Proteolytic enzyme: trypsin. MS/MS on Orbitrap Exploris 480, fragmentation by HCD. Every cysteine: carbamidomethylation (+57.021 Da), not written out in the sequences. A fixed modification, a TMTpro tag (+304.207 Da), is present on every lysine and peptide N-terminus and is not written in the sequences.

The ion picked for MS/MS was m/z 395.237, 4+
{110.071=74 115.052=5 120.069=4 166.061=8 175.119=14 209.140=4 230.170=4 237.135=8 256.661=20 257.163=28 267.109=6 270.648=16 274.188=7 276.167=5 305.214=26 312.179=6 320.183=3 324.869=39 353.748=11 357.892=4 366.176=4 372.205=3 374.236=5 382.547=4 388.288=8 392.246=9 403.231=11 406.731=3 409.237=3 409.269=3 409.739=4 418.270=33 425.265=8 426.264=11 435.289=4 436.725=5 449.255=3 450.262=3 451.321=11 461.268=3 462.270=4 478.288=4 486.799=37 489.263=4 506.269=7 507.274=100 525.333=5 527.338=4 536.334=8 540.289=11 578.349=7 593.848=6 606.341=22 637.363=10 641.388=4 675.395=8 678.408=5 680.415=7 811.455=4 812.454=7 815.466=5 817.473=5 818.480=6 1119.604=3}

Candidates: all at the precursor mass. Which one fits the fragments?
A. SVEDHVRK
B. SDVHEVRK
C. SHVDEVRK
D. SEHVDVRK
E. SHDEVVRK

The answer is B.

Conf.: 0.99
Assignments: imm. H (110.07), int. VH-CO (209.14), int. VH (237.14), int. HE (267.11), intact tag (305.21), y5+++ (324.87), y3++ (353.75), y6+++ (357.89), int. VHE (366.18), b4++ (372.21), b1+ (392.25), y4-H2O++ (409.27), y4++ (418.27), b5++ (436.73), y1+ (451.32), y5-NH3++ (478.29), y5++ (486.80), b2-H2O+ (489.26), b2+ (507.27), y6++ (536.33), a3+ (578.35), y7++ (593.85), b3+ (606.34)